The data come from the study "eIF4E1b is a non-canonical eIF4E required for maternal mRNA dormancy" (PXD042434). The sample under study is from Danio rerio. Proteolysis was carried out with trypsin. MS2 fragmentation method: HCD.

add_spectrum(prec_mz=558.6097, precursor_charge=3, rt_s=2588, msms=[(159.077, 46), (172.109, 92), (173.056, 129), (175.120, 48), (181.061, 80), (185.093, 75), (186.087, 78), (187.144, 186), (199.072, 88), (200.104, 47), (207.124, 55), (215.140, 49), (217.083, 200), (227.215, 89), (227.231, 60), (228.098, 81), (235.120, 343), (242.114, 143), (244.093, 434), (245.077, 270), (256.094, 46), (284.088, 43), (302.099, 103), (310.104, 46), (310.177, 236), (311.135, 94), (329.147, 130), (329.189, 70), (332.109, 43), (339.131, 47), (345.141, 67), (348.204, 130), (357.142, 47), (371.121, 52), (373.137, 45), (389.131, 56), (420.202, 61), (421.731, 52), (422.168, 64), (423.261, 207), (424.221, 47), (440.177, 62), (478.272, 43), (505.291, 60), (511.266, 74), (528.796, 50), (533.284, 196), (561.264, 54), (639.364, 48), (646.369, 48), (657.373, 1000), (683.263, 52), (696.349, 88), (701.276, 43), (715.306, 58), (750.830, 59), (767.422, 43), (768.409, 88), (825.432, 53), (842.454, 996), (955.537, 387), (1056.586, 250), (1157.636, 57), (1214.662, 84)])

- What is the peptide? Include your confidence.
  {"AGDESGTTLGQPHLYK": "near certain, 99%"}

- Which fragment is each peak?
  {"y5": 657.373, "y7": 842.454, "b3": 244.093, "y8": 955.537, "internal PH": 235.120, "internal DE": 245.077, "y9": 1056.586, "y2": 310.177, "y3": 423.261, "internal ES": 217.083, "internal TL-CO": 187.144, "internal PHL": 348.204, "internal GD": 173.056, "internal GDE": 302.099, "y6-NH3": 768.409, "internal ES-H2O": 199.072, "y11": 1214.662, "internal GQ": 186.087, "internal PHLY": 511.266, "y5++": 329.189, "a4": 345.141, "internal GQPH": 420.202, "y10": 1157.636, "internal GDES": 389.131, "internal PH-CO": 207.124, "y7-NH3": 825.432, "y7++": 421.731, "y9++": 528.796, "internal TL": 215.140, "internal GT": 159.077, "b4": 373.137, "internal GDE-H2O": 284.088, "y8++": 478.272, "b8-H2O": 701.276, "internal DES": 332.109}